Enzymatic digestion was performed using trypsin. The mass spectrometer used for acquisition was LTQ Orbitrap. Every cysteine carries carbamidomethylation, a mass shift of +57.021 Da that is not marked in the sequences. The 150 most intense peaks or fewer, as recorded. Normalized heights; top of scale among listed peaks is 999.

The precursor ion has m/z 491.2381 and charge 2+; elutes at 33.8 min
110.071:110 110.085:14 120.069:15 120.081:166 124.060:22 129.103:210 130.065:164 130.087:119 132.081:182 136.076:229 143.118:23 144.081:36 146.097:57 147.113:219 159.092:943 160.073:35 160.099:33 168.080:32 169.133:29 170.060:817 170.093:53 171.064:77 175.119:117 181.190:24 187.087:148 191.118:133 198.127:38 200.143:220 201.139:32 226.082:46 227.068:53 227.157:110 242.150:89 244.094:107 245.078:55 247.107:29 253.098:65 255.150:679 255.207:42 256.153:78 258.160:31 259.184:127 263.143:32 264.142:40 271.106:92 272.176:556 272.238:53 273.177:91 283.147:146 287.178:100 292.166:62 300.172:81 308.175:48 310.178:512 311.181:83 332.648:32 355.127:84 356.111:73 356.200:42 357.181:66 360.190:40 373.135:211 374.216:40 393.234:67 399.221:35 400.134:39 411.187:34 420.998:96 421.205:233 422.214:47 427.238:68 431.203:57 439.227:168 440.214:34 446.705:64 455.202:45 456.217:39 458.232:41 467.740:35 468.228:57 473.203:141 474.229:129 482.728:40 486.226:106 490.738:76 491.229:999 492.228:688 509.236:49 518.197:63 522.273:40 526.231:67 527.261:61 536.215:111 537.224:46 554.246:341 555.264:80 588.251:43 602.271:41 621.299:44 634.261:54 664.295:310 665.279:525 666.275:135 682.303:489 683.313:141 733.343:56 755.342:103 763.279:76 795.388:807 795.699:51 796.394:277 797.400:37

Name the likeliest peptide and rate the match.
WLQDEYK
Estimated confidence: 99%

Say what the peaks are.
147.113: y1, 310.178: y2, 554.246: y4, 682.303: y5, 795.388: y6, 300.172: b2, 129.103: y1-H2O, 130.087: y1-NH3, 292.166: y2-H2O, 421.205: y3-H2O, 664.295: y5-H2O, 665.279: y5-NH3, 332.648: y5-H2O++, 526.231: b4-NH3, 272.176: a2, 482.728: precursor-NH3++, 227.068: int(DE-H2O), 242.150: int(LQ), 244.094: int(QD), 245.078: int(DE), 355.127: int(QDE-H2O), 373.135: int(QDE), 136.076: immonium Y, 159.092: immonium W, 273.177: a2 isotope, 311.181: y2 isotope, 796.394: y6 isotope, 797.400: y6 2nd isotope

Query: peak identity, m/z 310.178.
The annotation at m/z 310.178 is y2, which stands for the last 2 residues (YK), charge 1+.